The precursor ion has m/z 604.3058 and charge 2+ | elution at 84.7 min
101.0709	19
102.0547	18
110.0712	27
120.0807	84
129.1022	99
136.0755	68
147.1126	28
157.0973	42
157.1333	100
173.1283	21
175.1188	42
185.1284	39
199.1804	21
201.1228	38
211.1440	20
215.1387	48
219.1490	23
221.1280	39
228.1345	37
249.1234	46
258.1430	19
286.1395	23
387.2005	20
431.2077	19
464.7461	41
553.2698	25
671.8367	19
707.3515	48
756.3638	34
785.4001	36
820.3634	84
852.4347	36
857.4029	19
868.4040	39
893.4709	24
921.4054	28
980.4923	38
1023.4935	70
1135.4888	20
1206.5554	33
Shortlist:
  AIGDFQLMQGK | 0.60
  another sequence or form | 0.40
Measured neutral mass: 1206.597 Da
Annotation: 101.0709 (Imm-Q), 120.0807 (Imm-F), 129.1022 (y1-H2O+), 147.1126 (y1+), 157.1333 (a2+), 185.1284 (b2+), 286.1395 (int. IGD), 1023.4935 (y9+)

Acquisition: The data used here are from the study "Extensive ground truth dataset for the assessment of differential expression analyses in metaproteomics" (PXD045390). Proteins were digested with trypsin. Fragmentation by HCD; spectra measured on Orbitrap Exploris 480.